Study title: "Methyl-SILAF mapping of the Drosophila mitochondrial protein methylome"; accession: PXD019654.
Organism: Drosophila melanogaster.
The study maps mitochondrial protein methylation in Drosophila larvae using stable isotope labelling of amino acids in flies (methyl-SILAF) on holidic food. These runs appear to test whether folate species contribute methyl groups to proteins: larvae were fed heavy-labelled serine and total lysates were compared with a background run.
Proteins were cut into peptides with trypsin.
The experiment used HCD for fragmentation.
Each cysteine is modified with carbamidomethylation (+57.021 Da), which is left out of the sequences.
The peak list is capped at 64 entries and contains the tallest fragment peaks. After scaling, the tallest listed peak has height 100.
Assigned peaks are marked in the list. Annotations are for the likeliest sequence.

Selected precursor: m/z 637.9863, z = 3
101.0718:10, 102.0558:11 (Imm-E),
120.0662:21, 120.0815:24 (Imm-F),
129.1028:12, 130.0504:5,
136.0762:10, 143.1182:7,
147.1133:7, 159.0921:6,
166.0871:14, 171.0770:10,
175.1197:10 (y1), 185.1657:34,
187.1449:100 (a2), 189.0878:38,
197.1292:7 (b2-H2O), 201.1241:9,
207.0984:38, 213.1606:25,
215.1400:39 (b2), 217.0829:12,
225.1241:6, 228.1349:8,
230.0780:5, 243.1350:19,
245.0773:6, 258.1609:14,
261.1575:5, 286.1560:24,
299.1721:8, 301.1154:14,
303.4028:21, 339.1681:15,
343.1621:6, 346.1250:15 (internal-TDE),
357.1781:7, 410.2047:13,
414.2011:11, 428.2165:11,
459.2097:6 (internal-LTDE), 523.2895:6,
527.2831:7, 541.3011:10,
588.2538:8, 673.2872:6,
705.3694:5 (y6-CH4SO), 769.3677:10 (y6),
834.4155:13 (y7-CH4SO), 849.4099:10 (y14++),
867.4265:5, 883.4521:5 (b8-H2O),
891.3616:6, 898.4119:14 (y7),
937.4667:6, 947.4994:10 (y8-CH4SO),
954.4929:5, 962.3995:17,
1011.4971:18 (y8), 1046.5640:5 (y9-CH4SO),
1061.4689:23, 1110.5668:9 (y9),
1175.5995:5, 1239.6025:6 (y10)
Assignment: TLTDELEVIEGM[Oxidation]KFDR
Chance of being right: 0.90
Mods: oxidation on M12
Explained intensity: 36%
Bonds covered: 7 of 15
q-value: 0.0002
Taxon: Drosophila melanogaster
Observed mass: 1910.937 Da
Stretches of unproven order: T1-L2, T3-L6, G11-D15